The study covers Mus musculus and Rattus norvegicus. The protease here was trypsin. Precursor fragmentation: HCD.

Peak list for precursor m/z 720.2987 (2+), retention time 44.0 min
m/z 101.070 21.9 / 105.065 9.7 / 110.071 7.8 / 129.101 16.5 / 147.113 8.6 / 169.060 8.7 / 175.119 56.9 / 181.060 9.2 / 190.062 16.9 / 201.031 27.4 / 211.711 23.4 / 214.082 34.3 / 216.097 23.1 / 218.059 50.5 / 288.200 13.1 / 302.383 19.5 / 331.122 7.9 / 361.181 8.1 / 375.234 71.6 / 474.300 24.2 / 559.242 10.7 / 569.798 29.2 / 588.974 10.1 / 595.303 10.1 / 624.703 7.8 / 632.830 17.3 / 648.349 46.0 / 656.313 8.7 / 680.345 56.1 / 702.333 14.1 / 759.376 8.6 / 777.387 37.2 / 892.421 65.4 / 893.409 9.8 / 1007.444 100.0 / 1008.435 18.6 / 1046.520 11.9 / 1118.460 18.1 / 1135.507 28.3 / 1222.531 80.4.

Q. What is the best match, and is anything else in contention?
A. GC[Carbamidomethyl]SQDDEC[Propionamide]VSLR
Estimated confidence: 90%

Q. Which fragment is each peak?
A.
ion	m/z
y1	175.119
y2	288.200
y3	375.234
y4	474.300
y5	648.349
y6	777.387
y7	892.421
y8	1007.444
y9	1135.507
y10	1222.531
b2	218.059
y6-H2O	759.376
y9-NH3	1118.460
y9-H2O(2+)	559.242
a2	190.062
internal SQ	216.097
internal SQD	331.122
imm Q	101.070
y8 iso1	1008.435